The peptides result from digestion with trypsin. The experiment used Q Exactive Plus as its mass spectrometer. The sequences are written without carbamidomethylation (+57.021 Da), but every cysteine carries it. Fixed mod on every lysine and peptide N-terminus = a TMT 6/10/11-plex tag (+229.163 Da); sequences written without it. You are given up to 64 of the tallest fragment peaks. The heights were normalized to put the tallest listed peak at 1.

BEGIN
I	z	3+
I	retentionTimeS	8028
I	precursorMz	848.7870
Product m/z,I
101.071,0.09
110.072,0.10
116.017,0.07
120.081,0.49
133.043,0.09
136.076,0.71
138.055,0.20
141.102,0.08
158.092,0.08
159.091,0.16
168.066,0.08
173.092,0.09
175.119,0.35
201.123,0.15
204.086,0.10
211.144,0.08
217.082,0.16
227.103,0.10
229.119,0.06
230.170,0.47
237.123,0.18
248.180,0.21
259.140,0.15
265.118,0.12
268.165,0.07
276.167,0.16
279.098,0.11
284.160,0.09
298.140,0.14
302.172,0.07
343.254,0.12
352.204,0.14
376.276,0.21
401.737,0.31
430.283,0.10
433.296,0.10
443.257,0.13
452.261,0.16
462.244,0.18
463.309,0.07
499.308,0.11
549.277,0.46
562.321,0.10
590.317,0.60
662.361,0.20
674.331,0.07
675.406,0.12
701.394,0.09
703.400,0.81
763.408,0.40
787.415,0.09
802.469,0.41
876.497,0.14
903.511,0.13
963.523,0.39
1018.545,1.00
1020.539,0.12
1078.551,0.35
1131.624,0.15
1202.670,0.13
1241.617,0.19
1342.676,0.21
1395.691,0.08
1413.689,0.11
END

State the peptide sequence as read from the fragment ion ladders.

Precursor m/z 848.7870 at 3+ works out to 2543.339 Da neutral mass.

We read the y series from the C-terminus, starting from water plus a proton (19.018):
y1 175.119: +156.101 = R
y2 276.167: +101.048 = T
y3 462.244: +186.077 = W
y4 549.277: +87.033 = S
y5 662.361: +113.084 = L/I
y6 763.408: +101.047 = T
y7 876.497: +113.089 = L/I
y8 963.523: +87.026 = S
y9 1078.551: +115.028 = D
y10 1241.617: +163.066 = Y
y11 1342.676: +101.059 = T
Going from the last y ion to the whole peptide (MH+): 1201.67 = a gap of unknown composition

b ladder, starting at 1.007 for a proton, read from the N-terminus:
b1 343.254: +342.247 = L/I with the terminal +229.16
b2 430.283: +87.029 = S
b3 590.317: +160.034 = C(+57.02)
b4 703.400: +113.083 = L/I
b5 802.469: +99.069 = V
b6 903.511: +101.042 = T
b7 1018.545: +115.034 = D
b8 1131.624: +113.079 = L/I
b9 1202.670: +71.046 = A

The peptide LSCLVTDLATYDSLTISWTR is the match, with a theoretical mass of 2543.314 Da. The ladders do not distinguish L from I.

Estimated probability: 90%
Peak annotations: 133.043: imm. C(cam) | 136.076: imm. Y | 158.092: y1-17 | 159.091: imm. W | 173.092: int. AT | 175.119: y1 | 201.123: int. VT | 217.082: int. TD | 229.119: int. DL | 230.170: cleaved tag | 237.123: int. TY-28 | 259.140: y2-17 | 265.118: int. TY | 276.167: y2 | 279.098: int. YD | 284.160: int. SLT-18 | 302.172: int. SLT | 343.254: b1 | 430.283: b2 | 462.244: y3 | 549.277: y4 | 562.321: a3 | 590.317: b3 | 662.361: y5 | 675.406: a4 | 703.400: b4 | 763.408: y6 | 802.469: b5 | 876.497: y7 | 903.511: b6 | 963.523: y8 | 1018.545: b7 | 1078.551: y9 | 1131.624: b8 | 1202.670: b9 | 1241.617: y10 | 1342.676: y11 | 1395.691: y12-18 | 1413.689: y12